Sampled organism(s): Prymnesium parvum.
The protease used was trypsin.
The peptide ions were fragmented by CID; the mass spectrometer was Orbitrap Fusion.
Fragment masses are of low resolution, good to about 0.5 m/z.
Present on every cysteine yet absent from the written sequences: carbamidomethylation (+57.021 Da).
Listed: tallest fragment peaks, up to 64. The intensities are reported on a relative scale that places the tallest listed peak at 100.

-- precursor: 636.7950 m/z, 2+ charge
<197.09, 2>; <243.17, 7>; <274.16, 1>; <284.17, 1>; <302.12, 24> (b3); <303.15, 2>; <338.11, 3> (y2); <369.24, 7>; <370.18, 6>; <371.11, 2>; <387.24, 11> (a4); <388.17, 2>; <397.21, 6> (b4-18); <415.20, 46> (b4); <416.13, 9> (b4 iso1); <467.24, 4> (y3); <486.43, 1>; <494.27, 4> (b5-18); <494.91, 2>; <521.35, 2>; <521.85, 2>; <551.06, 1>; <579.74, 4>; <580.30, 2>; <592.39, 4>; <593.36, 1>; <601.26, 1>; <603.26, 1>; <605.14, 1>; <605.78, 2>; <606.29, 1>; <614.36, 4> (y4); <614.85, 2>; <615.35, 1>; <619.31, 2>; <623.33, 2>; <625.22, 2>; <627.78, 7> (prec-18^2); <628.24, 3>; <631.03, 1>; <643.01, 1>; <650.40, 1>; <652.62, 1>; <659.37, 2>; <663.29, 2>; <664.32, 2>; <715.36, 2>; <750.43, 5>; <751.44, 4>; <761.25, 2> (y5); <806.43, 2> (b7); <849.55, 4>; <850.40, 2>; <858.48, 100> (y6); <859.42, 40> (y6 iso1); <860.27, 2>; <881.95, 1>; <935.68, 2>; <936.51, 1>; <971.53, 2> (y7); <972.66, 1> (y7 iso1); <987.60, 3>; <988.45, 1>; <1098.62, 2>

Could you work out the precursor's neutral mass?
That works out to 1271.575 Da: (m/z − 1.00728) × 2.

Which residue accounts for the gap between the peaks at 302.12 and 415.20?
Observed 113.08, residue mass 113.08, matched to leucine or isoleucine (L/I).

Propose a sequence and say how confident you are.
{"GDEIPFFEYR": "near certain, 99%"}

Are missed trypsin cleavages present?
It has none.

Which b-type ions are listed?
b3, b4 and b7.

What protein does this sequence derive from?
Uncharacterized protein (AB1Y20_014752, A0AB34IE93), residues 210 to 219.